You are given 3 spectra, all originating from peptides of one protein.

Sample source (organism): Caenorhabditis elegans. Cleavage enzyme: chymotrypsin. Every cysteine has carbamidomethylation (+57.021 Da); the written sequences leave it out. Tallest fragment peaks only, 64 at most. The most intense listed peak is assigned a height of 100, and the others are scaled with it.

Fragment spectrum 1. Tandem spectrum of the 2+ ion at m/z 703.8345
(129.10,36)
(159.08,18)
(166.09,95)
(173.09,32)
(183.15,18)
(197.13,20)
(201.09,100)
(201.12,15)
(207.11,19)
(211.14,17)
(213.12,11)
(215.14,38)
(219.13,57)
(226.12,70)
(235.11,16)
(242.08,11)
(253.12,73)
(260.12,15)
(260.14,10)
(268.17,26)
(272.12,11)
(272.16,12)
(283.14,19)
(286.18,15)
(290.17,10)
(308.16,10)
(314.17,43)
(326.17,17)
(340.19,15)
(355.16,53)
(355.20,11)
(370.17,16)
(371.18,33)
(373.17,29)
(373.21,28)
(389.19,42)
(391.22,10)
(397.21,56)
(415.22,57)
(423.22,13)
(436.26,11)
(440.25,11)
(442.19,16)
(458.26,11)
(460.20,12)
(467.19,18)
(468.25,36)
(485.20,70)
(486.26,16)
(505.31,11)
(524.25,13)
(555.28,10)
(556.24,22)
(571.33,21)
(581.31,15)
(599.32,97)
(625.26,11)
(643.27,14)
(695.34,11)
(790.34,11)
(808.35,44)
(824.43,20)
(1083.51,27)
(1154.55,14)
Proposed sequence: KMEPLPQGSDASF
Probability: 99%
Next best: none found
Peak labels: y1 +F = 166.09, y2 +S = 253.12, y8 = 808.35, b2 +KM = 260.14, b3 +E = 389.19, b5 +PL = 599.32, b7 +PQ = 824.43, b10 +GSD = 1083.51, b11 +A = 1154.55, y2-H2O = 235.11, y8-H2O = 790.34, b3-H2O = 371.18, b5-H2O = 581.31, a5 = 571.33, internal PQG = 283.14, internal EPL = 340.19, internal PQGS = 370.17, internal PLPQ = 436.26, internal PQGSD = 485.20, internal PQGSDA = 556.24

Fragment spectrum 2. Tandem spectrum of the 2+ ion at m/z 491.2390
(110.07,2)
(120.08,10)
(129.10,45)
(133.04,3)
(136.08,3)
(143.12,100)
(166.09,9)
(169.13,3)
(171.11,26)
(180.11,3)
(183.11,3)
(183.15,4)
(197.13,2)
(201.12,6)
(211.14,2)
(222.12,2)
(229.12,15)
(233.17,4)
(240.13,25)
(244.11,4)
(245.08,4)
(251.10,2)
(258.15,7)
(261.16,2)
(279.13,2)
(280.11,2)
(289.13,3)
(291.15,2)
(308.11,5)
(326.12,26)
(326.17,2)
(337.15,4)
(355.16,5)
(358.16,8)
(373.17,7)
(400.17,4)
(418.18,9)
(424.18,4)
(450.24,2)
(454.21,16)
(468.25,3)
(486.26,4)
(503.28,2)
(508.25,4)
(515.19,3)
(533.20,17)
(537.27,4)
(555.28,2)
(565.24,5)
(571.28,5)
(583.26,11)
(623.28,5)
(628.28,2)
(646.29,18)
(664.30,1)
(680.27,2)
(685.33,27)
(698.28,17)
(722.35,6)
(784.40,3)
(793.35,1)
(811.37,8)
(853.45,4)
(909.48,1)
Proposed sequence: GILDEKCF
Probability: 99%
Next best: none found
Peak labels: y1 +F = 166.09, y2 +C = 326.12, y3 +K = 454.21, y4 +E = 583.26, y5 +D = 698.28, y6 +L = 811.37, b2 +GI = 171.11, y2-H2O = 308.11, y4-H2O = 565.24, y5-H2O = 680.27, y6-H2O = 793.35, a2 = 143.12, internal LD-CO = 201.12, internal LD = 229.12, internal EK-H2O = 240.13, internal DE = 245.08, internal EK = 258.15, internal KC = 289.13, internal DEK-H2O = 355.16, internal LDE = 358.16, internal DEK = 373.17, internal EKC-H2O = 400.17, internal EKC = 418.18, internal LDEK = 486.26, internal DEKC = 533.20, imm(F) = 120.08, imm(C(cam)) = 133.04

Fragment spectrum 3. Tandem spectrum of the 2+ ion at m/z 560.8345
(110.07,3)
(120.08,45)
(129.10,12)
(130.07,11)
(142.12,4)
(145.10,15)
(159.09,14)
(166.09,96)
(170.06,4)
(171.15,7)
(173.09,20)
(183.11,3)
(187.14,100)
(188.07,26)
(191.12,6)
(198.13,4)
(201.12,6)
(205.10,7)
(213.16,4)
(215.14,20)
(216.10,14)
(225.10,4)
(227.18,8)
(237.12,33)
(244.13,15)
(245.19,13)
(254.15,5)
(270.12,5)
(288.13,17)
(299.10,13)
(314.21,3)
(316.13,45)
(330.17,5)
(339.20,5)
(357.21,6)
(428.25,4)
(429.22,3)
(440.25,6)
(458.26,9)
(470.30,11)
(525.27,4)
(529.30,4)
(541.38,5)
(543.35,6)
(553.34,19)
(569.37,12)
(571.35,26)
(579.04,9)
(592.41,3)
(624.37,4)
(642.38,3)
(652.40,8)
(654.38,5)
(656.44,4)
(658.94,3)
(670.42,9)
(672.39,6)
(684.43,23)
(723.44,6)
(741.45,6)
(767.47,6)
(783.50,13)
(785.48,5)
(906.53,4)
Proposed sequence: TIDKLLVTAF
Probability: 99%
Next best: none found
Peak labels: y1 +F = 166.09, y2 +A = 237.12, y8 = 906.53, b2 +TI = 215.14, b3 +D = 330.17, b4 +K = 458.26, b5 +L = 571.35, b6 +L = 684.43, b7 +V = 783.50, b4-H2O = 440.25, b5-H2O = 553.34, a2 = 187.14, a5 = 543.35, a6 = 656.44, internal TA-CO = 145.10, internal TA = 173.09, internal VT-H2O = 183.11, internal VT = 201.12, internal LV = 213.16, internal LL = 227.18, internal DK = 244.13, internal LVT = 314.21, internal IDK = 357.21, internal IDKL = 470.30, imm(F) = 120.08

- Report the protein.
  HORMA domain-containing protein (him-3, G5EBG0).

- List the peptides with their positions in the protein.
  GILDEKCF (55-62), TIDKLLVTAF (66-75), KMEPLPQGSDASF (178-190).

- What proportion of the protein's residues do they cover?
  They cover 31 of 291 residues (11%).